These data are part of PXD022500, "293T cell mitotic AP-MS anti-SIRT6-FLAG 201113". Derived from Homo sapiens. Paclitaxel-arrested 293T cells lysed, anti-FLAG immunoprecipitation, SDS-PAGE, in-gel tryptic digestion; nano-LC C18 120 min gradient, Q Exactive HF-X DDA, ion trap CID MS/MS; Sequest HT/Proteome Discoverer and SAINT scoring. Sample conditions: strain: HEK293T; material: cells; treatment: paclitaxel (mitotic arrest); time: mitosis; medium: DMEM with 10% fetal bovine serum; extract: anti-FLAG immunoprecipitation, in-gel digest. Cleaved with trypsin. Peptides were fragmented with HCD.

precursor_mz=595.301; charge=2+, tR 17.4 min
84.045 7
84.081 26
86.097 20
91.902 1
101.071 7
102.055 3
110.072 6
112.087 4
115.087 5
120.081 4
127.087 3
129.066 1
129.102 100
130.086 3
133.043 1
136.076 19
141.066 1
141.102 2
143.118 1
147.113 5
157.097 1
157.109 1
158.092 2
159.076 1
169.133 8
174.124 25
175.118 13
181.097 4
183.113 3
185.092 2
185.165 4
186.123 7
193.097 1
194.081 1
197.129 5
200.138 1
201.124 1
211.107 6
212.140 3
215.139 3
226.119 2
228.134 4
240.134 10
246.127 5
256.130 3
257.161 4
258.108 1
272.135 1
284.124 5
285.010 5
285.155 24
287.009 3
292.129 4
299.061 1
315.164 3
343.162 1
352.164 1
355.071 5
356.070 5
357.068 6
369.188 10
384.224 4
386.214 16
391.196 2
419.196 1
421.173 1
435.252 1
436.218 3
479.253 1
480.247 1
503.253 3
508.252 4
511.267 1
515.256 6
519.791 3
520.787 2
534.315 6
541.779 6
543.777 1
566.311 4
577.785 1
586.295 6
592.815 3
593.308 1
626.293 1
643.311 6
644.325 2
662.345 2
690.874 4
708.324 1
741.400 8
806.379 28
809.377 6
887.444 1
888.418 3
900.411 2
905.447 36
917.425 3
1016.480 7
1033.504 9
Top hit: [Carbamidomethyl]-VQVYQEPNR
Match probability: 85%
Elemental formula: C51H80N16O17
Monoisotopic mass: 1188.5887 Da
Bond coverage: 7 of 8
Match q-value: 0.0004
Order not fixed by the main ion series: P7-N8
Interpreted peaks: 84.045 [imm(E-H2O)], 101.071 [imm(Q)], 102.055 [imm(E)], 112.087 [imm(R-NH3)], 129.102 [a1], 136.076 [imm(Y)], 157.097 [b1], 157.109 [y1-H2O], 158.092 [y1-NH3], 175.118 [y1], 200.138 [int. QV-CO], 228.134 [int. QV], 257.161 [a2], 258.108 [int. QE], 272.135 [y2-NH3], 285.155 [b2], 292.129 [int. YQ], 369.188 [y3-NH3], 384.224 [b3], 386.214 [y3], 391.196 [int. QVY], 421.173 [int. YQE], 508.252 [y8-H2O^2], 515.256 [y4], 586.295 [precursor-H2O^2], 626.293 [y5-NH3], 643.311 [y5], 806.379 [y6], 888.418 [y7-NH3], 905.447 [y7], 1016.480 [y8-NH3], 1033.504 [y8]